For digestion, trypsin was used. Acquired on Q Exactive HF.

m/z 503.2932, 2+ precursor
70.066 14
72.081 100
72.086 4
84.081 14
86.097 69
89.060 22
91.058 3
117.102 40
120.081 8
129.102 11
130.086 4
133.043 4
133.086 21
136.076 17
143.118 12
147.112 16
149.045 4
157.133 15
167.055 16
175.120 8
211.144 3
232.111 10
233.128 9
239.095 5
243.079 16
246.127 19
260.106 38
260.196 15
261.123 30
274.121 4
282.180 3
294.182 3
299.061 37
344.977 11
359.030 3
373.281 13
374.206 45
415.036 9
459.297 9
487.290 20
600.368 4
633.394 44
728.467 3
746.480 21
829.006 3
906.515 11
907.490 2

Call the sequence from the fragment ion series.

From precursor m/z 503.2932 and charge 2+, the neutral mass comes to 1004.572 Da.

y series read C-terminus first; origin at water plus a proton (19.018):
y1 147.112: +128.094 = K
y2 260.196: +113.084 = L/I
y3 373.281: +113.085 = L/I
y5 633.394: +260.113 = a gap that may be L/I + M(+15.99), or P + Y (this step gives no order)
y6 746.480: +113.086 = L/I
y7 906.515: +160.035 = C(+57.02)
Delta mass, final y ion to intact peptide (MH+): 99.06 = V

Combined: VC(+57.02)L[gap 260.113]LLK. These steps give only the mass of each gap. Mass does not tell L from I, so L stands for either.

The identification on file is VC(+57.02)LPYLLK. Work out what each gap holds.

260.113: PY, 260.116 by calculation
The whole peptide comes to 1004.573 Da, against 1004.572 measured.

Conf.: firm
Annotated peaks:
- P immonium, 70.066
- V immonium, 72.081
- K-NH3 immonium, 84.081
- L/I immonium, 86.097
- y1-H2O, 129.102
- y1-NH3, 130.086
- C(cam) immonium, 133.043
- Y immonium, 136.076
- y1, 147.112
- int. LP, 211.144
- a2, 232.111
- int. PY-CO, 233.128
- int. C(+57.02)L-CO, 246.127
- b2, 260.106
- y2, 260.196
- int. PY, 261.123
- int. C(+57.02)L, 274.121
- y3, 373.281
- int. LPY, 374.206
- int. LPYL, 487.290
- y5, 633.394
- y6, 746.480
- y7, 906.515